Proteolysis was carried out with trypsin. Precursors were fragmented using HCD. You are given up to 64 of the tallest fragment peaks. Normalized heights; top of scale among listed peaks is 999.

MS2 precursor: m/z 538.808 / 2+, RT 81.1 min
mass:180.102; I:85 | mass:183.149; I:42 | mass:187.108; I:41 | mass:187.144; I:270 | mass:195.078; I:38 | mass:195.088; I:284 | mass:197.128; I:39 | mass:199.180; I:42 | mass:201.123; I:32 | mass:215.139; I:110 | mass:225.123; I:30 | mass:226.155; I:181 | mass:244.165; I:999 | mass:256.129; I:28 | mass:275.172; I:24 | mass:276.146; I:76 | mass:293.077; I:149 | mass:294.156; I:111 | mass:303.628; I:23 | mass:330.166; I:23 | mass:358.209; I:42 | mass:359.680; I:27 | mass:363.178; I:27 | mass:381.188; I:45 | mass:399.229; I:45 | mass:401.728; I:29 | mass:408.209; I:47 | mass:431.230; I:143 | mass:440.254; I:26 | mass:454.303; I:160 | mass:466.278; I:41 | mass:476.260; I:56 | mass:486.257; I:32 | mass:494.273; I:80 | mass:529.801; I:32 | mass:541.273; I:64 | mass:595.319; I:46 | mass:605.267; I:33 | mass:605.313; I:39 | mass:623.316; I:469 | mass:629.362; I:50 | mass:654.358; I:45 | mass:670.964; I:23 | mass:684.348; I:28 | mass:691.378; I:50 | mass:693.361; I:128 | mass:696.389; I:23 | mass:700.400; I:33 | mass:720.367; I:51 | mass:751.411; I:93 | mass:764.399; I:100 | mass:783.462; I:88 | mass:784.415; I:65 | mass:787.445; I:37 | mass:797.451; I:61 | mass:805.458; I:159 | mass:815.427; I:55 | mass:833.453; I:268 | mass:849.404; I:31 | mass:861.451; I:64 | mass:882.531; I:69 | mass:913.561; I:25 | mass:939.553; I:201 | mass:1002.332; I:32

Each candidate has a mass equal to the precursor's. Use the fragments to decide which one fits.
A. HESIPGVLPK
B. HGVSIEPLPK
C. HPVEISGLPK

Option: B; peptide: HGVSIEPLPK.

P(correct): 99%
What each peak is: internal VS at 187.108, b(2) at 195.088, internal SI at 201.123, y(2)-H2O at 226.155, y(2) at 244.165, b(3)-H2O at 276.146, b(3) at 294.156, internal SIE at 330.166, b(4)-H2O at 363.178, b(4) at 381.188, y(4) at 454.303, a(5) at 466.278, b(5)-H2O at 476.260, b(5) at 494.273, parent-H2O++ at 529.801, a(6) at 595.319, b(6) at 623.316, b(7) at 720.367, y(7) at 783.462, a(8) at 805.458, b(8) at 833.453, y(8) at 882.531, y(9) at 939.553